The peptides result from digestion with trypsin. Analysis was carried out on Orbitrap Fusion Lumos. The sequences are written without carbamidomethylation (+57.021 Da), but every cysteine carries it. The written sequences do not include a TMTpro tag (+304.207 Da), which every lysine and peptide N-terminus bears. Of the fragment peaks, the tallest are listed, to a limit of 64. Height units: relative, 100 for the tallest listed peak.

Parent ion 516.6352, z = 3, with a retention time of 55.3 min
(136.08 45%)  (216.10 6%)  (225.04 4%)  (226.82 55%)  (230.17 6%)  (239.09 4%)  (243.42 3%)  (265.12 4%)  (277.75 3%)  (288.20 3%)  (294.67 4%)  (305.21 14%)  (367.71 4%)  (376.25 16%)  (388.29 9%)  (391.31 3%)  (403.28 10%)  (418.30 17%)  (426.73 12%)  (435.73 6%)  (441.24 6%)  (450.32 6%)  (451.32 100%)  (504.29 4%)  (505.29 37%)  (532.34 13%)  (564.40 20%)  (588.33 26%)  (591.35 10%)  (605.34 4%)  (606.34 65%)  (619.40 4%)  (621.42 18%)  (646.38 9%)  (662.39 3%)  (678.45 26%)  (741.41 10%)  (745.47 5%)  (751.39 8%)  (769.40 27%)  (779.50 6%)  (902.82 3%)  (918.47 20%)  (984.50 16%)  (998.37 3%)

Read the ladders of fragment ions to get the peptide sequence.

The precursor ion (m/z 516.6352, charge 3+) has a neutral mass of 1546.884 Da.

For the y series, read from the C-terminus and start from water plus a proton (19.018):
y1 451.32: +432.30 = K(+304.21)
y2 564.40: +113.08 = L/I
y3 621.42: +57.02 = G
y4 678.45: +57.03 = G
Intact peptide (MH+) less the final y ion: 869.44 = a stretch of undetermined residues

b series, read from the N-terminus, beginning at a proton (1.007):
b1 376.25: +375.24 = A with the terminal +304.21
b2 505.29: +129.04 = E
b3 606.34: +101.05 = T
b4 769.40: +163.06 = Y
b(n) 984.50: +215.10 = a gap that could be N + T, or Q + S
Step from the last b ion to MH+ less water: 545.38 = a gap that could be K(+304.21) + L/I

Across the two ladders, b 769.40 to the complement of y 678.45: 101.05 = T

matched_peptide = AETYTGGLK; calculated_mass = 1546.885 Da. Note that the steps do not separate L from I.

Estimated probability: 0.99
Labelled peaks: 451.32 y1, 606.34 b3, 136.08 imm Y, 505.29 b2, 769.40 b4, 678.45 y4, 588.33 b3-H2O, 564.40 y2, 621.42 y3, 984.50 b7, 376.25 b1, 305.21 intact tag, 741.41 a4, 751.39 b4-H2O, 216.10 int(TGG), 265.12 int(TY)